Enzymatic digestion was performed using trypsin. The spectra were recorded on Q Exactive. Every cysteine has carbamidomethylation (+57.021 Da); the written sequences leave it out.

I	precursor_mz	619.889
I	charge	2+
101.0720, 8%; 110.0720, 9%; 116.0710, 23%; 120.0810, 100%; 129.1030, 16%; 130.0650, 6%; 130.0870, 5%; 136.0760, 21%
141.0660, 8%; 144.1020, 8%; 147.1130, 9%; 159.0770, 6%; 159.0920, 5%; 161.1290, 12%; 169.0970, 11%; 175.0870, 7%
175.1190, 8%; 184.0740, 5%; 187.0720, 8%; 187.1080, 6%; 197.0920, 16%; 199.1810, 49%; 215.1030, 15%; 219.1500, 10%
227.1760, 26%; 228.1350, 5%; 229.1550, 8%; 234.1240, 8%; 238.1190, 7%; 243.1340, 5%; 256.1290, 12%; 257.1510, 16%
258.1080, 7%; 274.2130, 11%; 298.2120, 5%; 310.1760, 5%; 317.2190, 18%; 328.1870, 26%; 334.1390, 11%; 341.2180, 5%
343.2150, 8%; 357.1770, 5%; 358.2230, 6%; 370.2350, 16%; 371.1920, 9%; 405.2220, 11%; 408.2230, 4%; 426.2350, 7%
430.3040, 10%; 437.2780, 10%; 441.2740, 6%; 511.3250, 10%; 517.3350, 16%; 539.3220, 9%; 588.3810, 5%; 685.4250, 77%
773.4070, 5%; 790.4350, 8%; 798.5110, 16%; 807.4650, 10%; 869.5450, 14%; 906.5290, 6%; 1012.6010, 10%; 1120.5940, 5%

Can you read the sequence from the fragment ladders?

For the precursor at m/z 619.889 in charge state 2+, the neutral mass is 1237.763 Da.

For the y series, read from the C-terminus and start from water plus a proton (19.018):
y1 147.1130: +128.0952 = K
y3 317.2190: +170.1060 = maybe A + V, or G + L/I; order not shown
y4 430.3040: +113.0850 = L/I
y5 517.3350: +87.0310 = S
y7 685.4250: +168.0900 = maybe A + P; order not shown
y8 798.5110: +113.0860 = L/I
y9 869.5450: +71.0340 = A
y10 1012.6010: +143.0560 = E(+14.02)
Remainder from the last y ion to MH+: 226.17 = perhaps L/I + L/I

Reading the b ions from the N-terminus, with a proton (1.007) as the start:
b2 227.1760: +226.1687 = perhaps L/I + L/I
b3 370.2350: +143.0590 = E(+14.02)
b4 441.2740: +71.0390 = A

Result: <226.1687>E[Methyl]AL<168.0900>SL<170.1060>K, incomplete where a mass is shown. Read L as L or I.

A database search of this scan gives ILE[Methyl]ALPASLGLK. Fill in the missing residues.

IL accounts for the 226.1687 gap (calc. 226.168).
PA accounts for the 168.0900 gap (calc. 168.090).
GL accounts for the 170.1060 gap (calc. 170.106).
Total: 1237.765 Da calculated, 1237.763 Da from the precursor.

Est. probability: 90%
Peak labels:
129.1030: y1-H2O
130.0870: y1-NH3
147.1130: y1
199.1810: a2
227.1760: b2
238.1190: PAS-H2O internal
256.1290: PAS internal
310.1760: LE[Methyl]A-H2O internal
317.2190: y3
328.1870: LE[Methyl]A internal
343.2150: y7++
370.2350: b3
426.2350: PASLG internal
430.3040: y4
441.2740: b4
517.3350: y5
539.3220: PASLGL internal
685.4250: y7
798.5110: y8
869.5450: y9
1012.6010: y10